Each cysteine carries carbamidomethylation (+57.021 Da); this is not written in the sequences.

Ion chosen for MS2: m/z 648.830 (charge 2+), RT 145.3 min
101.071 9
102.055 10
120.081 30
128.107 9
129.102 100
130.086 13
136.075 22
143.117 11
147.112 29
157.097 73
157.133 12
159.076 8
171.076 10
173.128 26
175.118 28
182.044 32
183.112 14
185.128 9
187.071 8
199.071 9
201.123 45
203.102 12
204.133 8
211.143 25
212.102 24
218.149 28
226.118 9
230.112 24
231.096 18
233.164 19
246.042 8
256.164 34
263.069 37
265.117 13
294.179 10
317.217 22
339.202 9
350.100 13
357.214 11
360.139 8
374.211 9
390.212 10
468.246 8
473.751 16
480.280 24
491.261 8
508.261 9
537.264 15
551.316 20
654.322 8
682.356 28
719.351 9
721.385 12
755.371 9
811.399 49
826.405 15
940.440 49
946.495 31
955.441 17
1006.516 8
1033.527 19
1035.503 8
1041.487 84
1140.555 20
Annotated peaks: 102.055 -> imm. E; 129.102 -> a2; 130.086 -> y1-NH3; 136.075 -> imm. Y; 147.112 -> y1; 157.097 -> b2; 201.123 -> y2-NH3; 203.102 -> int TE-CO; 218.149 -> y2; 231.096 -> int TE; 256.164 -> b3; 317.217 -> y3; 339.202 -> b4-H2O; 357.214 -> b4; 360.139 -> int TEE; 468.246 -> b5-H2O; 480.280 -> y4; 551.316 -> y5; 682.356 -> y6; 811.399 -> y7; 940.440 -> y8; 1041.487 -> y9; 1140.555 -> y10
Match: GVVTEEMAYVAK (0.99)
Mods: none
Formula: C57H93N13O19S
Observed mass: 1295.645 Da
Residues the ladder does not order: G1-V2

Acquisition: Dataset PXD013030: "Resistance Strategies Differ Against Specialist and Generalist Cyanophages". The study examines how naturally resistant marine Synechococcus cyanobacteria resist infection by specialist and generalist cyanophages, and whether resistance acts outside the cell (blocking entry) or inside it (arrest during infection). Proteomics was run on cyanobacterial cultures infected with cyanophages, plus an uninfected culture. The sample: organism: Synechococcus; treatment: cyanophage infection. Peptides were generated by digestion with trypsin. Acquired on Q Exactive with HCD.